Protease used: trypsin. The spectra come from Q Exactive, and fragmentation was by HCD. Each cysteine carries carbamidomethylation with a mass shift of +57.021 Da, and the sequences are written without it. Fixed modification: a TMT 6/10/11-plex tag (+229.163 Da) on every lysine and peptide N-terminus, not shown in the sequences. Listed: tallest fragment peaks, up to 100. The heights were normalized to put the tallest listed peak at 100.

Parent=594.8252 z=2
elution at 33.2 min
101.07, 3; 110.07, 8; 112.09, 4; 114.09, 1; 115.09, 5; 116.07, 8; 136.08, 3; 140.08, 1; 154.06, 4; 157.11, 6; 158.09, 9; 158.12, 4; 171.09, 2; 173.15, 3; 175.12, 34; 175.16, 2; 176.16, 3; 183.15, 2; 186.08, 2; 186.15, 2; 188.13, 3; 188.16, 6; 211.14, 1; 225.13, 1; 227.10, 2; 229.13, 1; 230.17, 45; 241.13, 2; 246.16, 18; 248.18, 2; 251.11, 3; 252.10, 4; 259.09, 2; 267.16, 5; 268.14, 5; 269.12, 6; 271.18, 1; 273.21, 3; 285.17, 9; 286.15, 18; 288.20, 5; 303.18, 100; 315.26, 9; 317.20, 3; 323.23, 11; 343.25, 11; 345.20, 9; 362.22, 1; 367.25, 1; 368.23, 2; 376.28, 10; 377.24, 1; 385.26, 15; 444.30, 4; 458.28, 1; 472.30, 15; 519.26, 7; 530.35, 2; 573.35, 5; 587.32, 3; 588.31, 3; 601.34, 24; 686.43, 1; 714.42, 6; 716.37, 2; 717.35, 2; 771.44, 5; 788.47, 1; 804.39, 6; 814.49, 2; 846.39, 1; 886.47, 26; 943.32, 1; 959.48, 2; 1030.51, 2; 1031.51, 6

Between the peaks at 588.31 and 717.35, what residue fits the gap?
Delta = 129.04; match: glutamate (E) (residue mass 129.04).

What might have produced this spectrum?
LEELGDQR
P(correct): 0.99

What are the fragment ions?
175.12: y1 +R
303.18: y2 +Q
588.31: y5 +LGD
717.35: y6 +E
846.39: y7 +E
343.25: b1 +L
472.30: b2 +E
601.34: b3 +E
714.42: b4 +L
771.44: b5 +G
886.47: b6 +D
157.11: y1-H2O
158.09: y1-NH3
285.17: y2-H2O
286.15: y2-NH3
315.26: a1
444.30: a2
573.35: a3
686.43: a4
259.09: EE internal
101.07: Q immonium
112.09: R-NH3 immonium
230.17: cleaved tag

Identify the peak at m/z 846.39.
The peak at m/z 846.39 comes from y7, that is, the last 7 residues (EELGDQR), charge 1+.